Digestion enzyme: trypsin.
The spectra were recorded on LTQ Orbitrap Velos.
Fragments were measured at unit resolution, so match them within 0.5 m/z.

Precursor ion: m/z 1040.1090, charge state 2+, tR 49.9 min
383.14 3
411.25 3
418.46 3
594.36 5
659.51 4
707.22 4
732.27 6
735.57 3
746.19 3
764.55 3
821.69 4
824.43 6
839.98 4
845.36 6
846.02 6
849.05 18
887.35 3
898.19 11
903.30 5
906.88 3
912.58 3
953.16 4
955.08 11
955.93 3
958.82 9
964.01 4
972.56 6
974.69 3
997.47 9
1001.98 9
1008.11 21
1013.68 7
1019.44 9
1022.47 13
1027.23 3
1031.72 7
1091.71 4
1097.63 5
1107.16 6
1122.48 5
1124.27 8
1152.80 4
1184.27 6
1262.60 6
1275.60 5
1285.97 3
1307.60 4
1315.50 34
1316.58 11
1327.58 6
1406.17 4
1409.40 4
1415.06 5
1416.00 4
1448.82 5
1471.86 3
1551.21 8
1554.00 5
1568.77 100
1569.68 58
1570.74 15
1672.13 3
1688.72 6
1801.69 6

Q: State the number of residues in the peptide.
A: It contains 19 residues.

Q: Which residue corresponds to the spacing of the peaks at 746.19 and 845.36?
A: Gap 99.17: valine (V), residue mass 99.07.

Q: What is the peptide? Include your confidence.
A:
1) VAIVKPGVPMEIVLNKESR	very strong, 99%

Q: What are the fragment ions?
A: 383.14 = b4 | 746.19 = y6 | 764.55 = b8 | 845.36 = y7 | 849.05 = y15^2 | 898.19 = y16^2 | 955.08 = y17^2 | 958.82 = y8 | 974.69 = b10-18 | 1315.50 = y11 | 1316.58 = y11 M+1 | 1471.86 = y13 | 1568.77 = y14 | 1569.68 = y14 M+1

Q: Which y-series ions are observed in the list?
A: y6, y7, y8, y11, y13, y14, y15, y16 and y17.